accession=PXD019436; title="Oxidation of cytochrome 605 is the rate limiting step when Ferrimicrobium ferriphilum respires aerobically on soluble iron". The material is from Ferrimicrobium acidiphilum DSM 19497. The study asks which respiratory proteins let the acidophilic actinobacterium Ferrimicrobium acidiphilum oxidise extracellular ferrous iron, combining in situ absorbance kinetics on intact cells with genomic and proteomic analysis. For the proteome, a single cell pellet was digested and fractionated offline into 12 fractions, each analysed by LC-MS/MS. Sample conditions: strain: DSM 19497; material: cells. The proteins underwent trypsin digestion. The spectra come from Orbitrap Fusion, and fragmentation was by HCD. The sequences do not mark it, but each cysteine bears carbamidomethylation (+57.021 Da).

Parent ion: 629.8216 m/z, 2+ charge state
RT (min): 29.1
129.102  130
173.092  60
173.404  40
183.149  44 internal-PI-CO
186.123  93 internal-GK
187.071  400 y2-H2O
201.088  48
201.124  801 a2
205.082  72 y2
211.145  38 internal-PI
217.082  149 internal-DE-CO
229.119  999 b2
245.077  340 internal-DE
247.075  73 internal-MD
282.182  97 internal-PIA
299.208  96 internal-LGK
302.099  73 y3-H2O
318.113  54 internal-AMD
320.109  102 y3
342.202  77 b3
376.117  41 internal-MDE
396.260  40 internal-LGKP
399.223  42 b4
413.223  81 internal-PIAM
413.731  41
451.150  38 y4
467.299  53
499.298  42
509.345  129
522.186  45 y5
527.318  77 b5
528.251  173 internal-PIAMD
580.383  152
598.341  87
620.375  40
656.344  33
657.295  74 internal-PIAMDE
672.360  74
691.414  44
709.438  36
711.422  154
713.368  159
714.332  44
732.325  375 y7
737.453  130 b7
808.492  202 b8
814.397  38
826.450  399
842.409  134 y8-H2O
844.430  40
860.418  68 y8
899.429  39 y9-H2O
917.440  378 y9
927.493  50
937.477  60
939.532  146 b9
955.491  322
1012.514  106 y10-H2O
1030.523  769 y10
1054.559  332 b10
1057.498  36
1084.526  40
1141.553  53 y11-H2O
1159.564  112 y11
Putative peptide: VELGKPIAMDEG
Est. probability: 99%
PTMs: none; Precursor mass error: +0.9 ppm; Matched intensity: 75%; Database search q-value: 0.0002; Organism: Ferrimicrobium acidiphilum; Precursor neutral mass: 1257.629 Da